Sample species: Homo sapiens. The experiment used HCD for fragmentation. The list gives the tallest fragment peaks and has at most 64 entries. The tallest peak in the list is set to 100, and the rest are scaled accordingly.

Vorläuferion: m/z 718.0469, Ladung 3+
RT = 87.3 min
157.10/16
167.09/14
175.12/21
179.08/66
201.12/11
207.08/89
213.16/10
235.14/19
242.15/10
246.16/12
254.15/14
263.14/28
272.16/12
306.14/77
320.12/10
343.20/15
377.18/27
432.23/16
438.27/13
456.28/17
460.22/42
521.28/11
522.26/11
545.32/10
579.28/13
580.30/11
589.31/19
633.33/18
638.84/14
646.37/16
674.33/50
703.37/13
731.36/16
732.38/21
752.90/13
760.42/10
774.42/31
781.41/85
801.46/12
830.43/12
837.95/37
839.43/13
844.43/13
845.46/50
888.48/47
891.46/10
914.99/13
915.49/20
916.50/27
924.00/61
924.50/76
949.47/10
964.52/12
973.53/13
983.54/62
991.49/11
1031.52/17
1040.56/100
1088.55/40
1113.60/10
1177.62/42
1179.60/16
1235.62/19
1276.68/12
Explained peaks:
y6 731.36
y9 +PLV 1040.56
y10 +H 1177.62
y10 2+ 589.31
y11 +V 1276.68
y11 2+ 638.84
y12 2+ +E 703.37
y13 2+ +V 752.90
y14 2+ +G 781.41
y15 2+ +L 837.95
y16 2+ +T 888.48
y17 2+ +A 924.00
y18 2+ +V 973.53
b1 +[Carbamyl]-Y 207.08
b2 +V 306.14
b3 +A 377.18
y10-H2O 2+ 580.30
y17-H2O 2+ 914.99
y18-H2O 2+ 964.52
b4-H2O 460.22
a1 179.08
internal GV 157.10
internal LV 213.16
internal VAT-H2O 254.15
internal VAT 272.16
internal ATLG 343.20
y17-H2O 2+ 13C 915.49
y17 2+ 13C 924.50
Peptide: [Carbamyl]-YVATLGVEVHPLVFHTNRG (confident, 99%)
Calculated monoisotopic mass: 2151.1225 Da
Share of listed intensity explained: 59%
Organism: Homo sapiens
Neutral mass: 2151.119 Da